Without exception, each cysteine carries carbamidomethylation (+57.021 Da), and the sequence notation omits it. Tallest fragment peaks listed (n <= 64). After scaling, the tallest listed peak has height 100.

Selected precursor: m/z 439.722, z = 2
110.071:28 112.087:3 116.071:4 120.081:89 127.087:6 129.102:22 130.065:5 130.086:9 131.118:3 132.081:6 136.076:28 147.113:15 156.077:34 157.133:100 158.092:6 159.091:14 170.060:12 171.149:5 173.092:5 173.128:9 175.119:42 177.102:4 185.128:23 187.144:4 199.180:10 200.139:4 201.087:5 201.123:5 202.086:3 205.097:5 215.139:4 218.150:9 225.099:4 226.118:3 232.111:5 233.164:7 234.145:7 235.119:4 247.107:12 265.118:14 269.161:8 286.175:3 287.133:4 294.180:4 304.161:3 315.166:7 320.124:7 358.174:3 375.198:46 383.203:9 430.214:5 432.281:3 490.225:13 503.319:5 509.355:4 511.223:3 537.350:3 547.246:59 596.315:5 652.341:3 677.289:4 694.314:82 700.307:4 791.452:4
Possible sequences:
1. ALFGDAER, firm
PTMs: none
Monoisotopic mass: 877.4294 Da
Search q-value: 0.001
Observed mass: 877.429 Da
Order not shown by the fragments: A1-L2
Identified fragments:
110.071 28 ?
112.087 3 R-17 immonium
116.071 4 ?
120.081 89 F immonium
127.087 6 ?
129.102 22 ?
130.065 5 ?
130.086 9 ?
131.118 3 ?
132.081 6 ?
136.076 28 ?
147.113 15 ?
156.077 34 ?
157.133 100 a2
158.092 6 y1-17
159.091 14 ?
170.060 12 ?
171.149 5 ?
173.092 5 internal AE-28
173.128 9 ?
175.119 42 y1
177.102 4 internal FG-28
185.128 23 b2
187.144 4 ?
199.180 10 ?
200.139 4 ?
201.087 5 internal AE
201.123 5 ?
202.086 3 ?
205.097 5 internal FG
215.139 4 ?
218.150 9 ?
225.099 4 ?
226.118 3 ?
232.111 5 ?
233.164 7 ?
234.145 7 ?
235.119 4 ?
247.107 12 ?
265.118 14 ?
269.161 8 ?
286.175 3 ?
287.133 4 y2-17
294.180 4 ?
304.161 3 y2
315.166 7 ?
320.124 7 internal FGD
358.174 3 y3-17
375.198 46 y3
383.203 9 ?
430.214 5 ?
432.281 3 ?
490.225 13 y4
503.319 5 ?
509.355 4 ?
511.223 3 ?
537.350 3 ?
547.246 59 y5
596.315 5 ?
652.341 3 ?
677.289 4 y6-17
694.314 82 y6
700.307 4 ?
791.452 4 ?

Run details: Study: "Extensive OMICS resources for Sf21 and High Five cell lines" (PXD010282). Species in the dataset: Spodoptera frugiperda and Trichoplusia ni. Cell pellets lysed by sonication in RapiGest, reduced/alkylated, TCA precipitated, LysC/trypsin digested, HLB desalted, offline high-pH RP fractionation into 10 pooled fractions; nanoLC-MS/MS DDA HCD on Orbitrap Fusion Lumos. Conditions of this sample: strain: Sf21; material: cells; extract: tryptic peptides, high pH reversed-phase prefractionated; method: MaxQuant Andromeda peak list, HCD FTMS. Proteolysis was carried out with trypsin. Processing: isotope clusters collapsed and converted to charge 1; other peaks left as measured.